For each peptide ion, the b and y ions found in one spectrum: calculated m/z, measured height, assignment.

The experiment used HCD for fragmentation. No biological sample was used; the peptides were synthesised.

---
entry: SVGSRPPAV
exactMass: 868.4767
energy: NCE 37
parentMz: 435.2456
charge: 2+
peakList:
  - [118.086, 2, "y1"]
  - [187.108, 10, "b2"]
  - [286.176, 5, "y3"]
  - [383.229, 30, "y4"]
  - [487.262, 2, "b5"]
  - [539.330, 3, "y5"]
  - [584.315, 13, "b6"]
  - [626.362, 6, "y6"]
  - [683.383, 100, "y7"]

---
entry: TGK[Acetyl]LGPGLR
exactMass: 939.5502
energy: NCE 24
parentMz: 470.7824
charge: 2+
peakList:
  - [159.076, 3, "b2"]
  - [175.119, 6, "y1"]
  - [329.182, 70, "b3"]
  - [345.224, 3, "y3"]
  - [391.748, 27, "y7++"]
  - [420.259, 6, "y8++"]
  - [442.277, 34, "y4"]
  - [499.299, 100, "y5"]
  - [612.383, 78, "y6"]
  - [766.446, 1, "b8"]
  - [782.488, 8, "y7"]
  - [839.510, 4, "y8"]

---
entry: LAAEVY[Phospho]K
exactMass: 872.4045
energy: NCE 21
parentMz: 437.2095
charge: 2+
peakList:
  - [185.128, 43, "b2"]
  - [256.166, 6, "b3"]
  - [345.149, 7, "y5++"]
  - [380.667, 3, "y6++"]
  - [385.208, 3, "b4"]
  - [390.142, 5, "y2"]
  - [489.211, 12, "y3"]
  - [618.253, 11, "y4"]
  - [689.291, 100, "y5"]
  - [760.328, 31, "y6"]

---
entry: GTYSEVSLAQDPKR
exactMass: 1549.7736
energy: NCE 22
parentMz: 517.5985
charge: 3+
peakList:
  - [159.076, 18, "b2"]
  - [175.119, 1, "y1"]
  - [200.637, 2, "y3++"]
  - [322.140, 2, "b3"]
  - [357.698, 4, "y6++"]
  - [400.267, 5, "y3"]
  - [409.172, 4, "b4"]
  - [414.240, 5, "y7++"]
  - [457.756, 29, "y8++"]
  - [507.291, 46, "y9++"]
  - [515.294, 2, "y4"]
  - [538.214, 2, "b5"]
  - [571.812, 36, "y10++"]
  - [615.328, 100, "y11++"]
  - [637.283, 1, "b6"]
  - [643.352, 4, "y5"]
  - [696.859, 78, "y12++"]
  - [714.389, 5, "y6"]
  - [827.473, 1, "y7"]
  - [914.505, 4, "y8"]

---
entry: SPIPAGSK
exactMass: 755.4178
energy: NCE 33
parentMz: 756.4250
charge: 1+
peakList:
  - [147.113, 2, "y1"]
  - [185.092, 7, "b2"]
  - [234.145, 2, "y2"]
  - [291.166, 11, "y3"]
  - [298.176, 4, "b3"]
  - [362.203, 6, "y4"]
  - [395.229, 3, "b4"]
  - [459.256, 100, "y5"]
  - [466.266, 2, "b5"]
  - [523.287, 1, "b6"]
  - [572.340, 4, "y6"]
  - [610.320, 1, "b7"]
  - [669.393, 2, "y7"]

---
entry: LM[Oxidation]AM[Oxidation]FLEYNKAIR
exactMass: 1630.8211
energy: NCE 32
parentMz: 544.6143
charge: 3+
peakList:
  - [175.119, 35, "y1"]
  - [244.171, 8, "y4++"]
  - [261.127, 43, "b2"]
  - [288.203, 12, "y2"]
  - [301.193, 7, "y5++"]
  - [332.164, 12, "b3"]
  - [359.240, 43, "y3"]
  - [382.724, 21, "y6++"]
  - [447.246, 5, "y7++"]
  - [487.335, 24, "y4"]
  - [503.788, 22, "y8++"]
  - [577.322, 50, "y9++"]
  - [601.378, 52, "y5"]
  - [626.268, 14, "b5"]
  - [650.840, 30, "y10++"]
  - [686.358, 82, "y11++"]
  - [759.876, 27, "y12++"]
  - [764.441, 80, "y6"]
  - [893.484, 100, "y7"]
  - [1006.568, 53, "y8"]
  - [1153.636, 51, "y9"]

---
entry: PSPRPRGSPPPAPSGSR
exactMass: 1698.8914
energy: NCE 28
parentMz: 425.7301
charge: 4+
peakList:
  - [175.119, 4, "y1"]
  - [185.092, 3, "b2"]
  - [252.132, 65, "y5++"]
  - [262.151, 1, "y2"]
  - [279.156, 9, "b8+++"]
  - [311.507, 57, "b9+++"]
  - [319.172, 13, "y3"]
  - [343.858, 10, "b10+++"]
  - [376.209, 1, "b11+++"]
  - [399.888, 1, "b12+++"]
  - [406.204, 47, "y4"]
  - [418.230, 16, "b8++"]
  - [466.757, 29, "b9++"]
  - [503.257, 100, "y5"]
  - [505.257, 3, "y11++"]
  - [515.283, 9, "b10++"]
  - [563.809, 12, "b11++"]
  - [574.294, 9, "y6"]
  - [599.328, 84, "b12++"]
  - [671.347, 5, "y7"]

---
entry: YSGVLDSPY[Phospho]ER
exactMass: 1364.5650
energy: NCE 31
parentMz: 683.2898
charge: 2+
peakList:
  - [175.119, 23, "y1"]
  - [251.103, 18, "b2"]
  - [308.124, 24, "b3"]
  - [407.193, 17, "b4"]
  - [644.244, 38, "y4"]
  - [731.276, 82, "y5"]
  - [846.303, 76, "y6"]
  - [959.387, 100, "y7"]
  - [1058.455, 5, "y8"]
  - [1115.477, 25, "y9"]
  - [1202.509, 6, "y10"]

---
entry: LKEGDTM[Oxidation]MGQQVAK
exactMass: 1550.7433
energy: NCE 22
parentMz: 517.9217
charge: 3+
peakList:
  - [147.113, 19, "y1"]
  - [218.150, 23, "y2"]
  - [242.186, 19, "b2"]
  - [315.682, 4, "y6++"]
  - [317.218, 8, "y3"]
  - [381.202, 19, "y7++"]
  - [396.184, 50, "b7++"]
  - [445.277, 12, "y4"]
  - [454.720, 15, "y8++"]
  - [461.704, 12, "b8++"]
  - [490.215, 8, "b9++"]
  - [505.244, 23, "y9++"]
  - [543.277, 15, "b5"]
  - [554.244, 4, "b10++"]
  - [573.336, 19, "y5"]
  - [618.273, 8, "b11++"]
  - [630.357, 100, "y6"]
  - [644.325, 19, "b6"]
  - [655.789, 31, "y12++"]
  - [667.808, 12, "b12++"]
  - [703.326, 12, "b13++"]
  - [719.837, 27, "y13++"]
  - [761.397, 88, "y7"]
  - [791.360, 42, "b7"]
  - [922.401, 4, "b8"]

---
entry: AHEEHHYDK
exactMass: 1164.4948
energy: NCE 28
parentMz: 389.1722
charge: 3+
peakList:
  - [147.113, 53, "y1"]
  - [209.103, 100, "b2"]
  - [262.140, 39, "y2"]
  - [281.635, 87, "y4++"]
  - [302.627, 11, "b5++"]
  - [338.146, 27, "b3"]
  - [350.164, 27, "y5++"]
  - [371.157, 22, "b6++"]
  - [414.685, 11, "y6++"]
  - [425.203, 55, "y3"]
  - [452.688, 8, "b7++"]
  - [467.188, 17, "b4"]
  - [479.207, 33, "y7++"]
  - [510.202, 28, "b8++"]
  - [547.736, 34, "y8++"]
  - [562.262, 37, "y4"]
  - [604.247, 31, "b5"]
  - [699.321, 12, "y5"]
  - [828.363, 5, "y6"]